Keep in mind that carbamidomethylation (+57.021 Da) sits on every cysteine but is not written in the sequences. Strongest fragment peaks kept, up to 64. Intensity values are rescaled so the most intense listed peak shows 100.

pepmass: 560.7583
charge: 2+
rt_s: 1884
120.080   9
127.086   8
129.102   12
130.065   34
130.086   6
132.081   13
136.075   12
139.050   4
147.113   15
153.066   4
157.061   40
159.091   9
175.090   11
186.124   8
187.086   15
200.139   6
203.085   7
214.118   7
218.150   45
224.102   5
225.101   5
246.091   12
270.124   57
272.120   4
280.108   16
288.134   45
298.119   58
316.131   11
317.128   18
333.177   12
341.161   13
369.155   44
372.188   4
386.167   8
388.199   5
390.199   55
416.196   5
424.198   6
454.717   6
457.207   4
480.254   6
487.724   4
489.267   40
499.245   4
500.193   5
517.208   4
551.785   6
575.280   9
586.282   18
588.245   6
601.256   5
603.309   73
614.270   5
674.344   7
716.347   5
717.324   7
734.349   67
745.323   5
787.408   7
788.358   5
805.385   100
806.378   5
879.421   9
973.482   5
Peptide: EWAMNVGDAK (99%)
Elemental formula: C48H73N13O16S
Precursor error: +0.1 ppm
Bonds covered: 8 of 9
Matched peaks:
* 147.113 = y1
* 218.150 = y2
* 333.177 = y3
* 390.199 = y4
* 489.267 = y5
* 603.309 = y6
* 734.349 = y7
* 805.385 = y8
* 316.131 = b2
* 129.102 = y1-18
* 130.086 = y1-17
* 200.139 = y2-18
* 372.188 = y4-18
* 586.282 = y6-17
* 717.324 = y7-17
* 788.358 = y8-17
* 487.724 = y9-17^2
* 298.119 = b2-18
* 369.155 = b3-18
* 500.193 = b4-18
* 288.134 = a2
* 175.090 = int AM-28
* 186.124 = int NV-28
* 203.085 = int AM
* 214.118 = int NV
* 246.091 = int MN
* 317.128 = int AMN
* 386.167 = int NVGD
* 416.196 = int AMNV
* 159.091 = imm. W

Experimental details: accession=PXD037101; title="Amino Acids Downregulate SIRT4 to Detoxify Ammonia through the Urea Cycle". The sample is from Mus musculus. Conditions of this sample: material: liver; extract: carbamyl-lysine peptide immunoenrichment. The sample was digested using trypsin. Instrument = Orbitrap Fusion Lumos; fragmentation = HCD.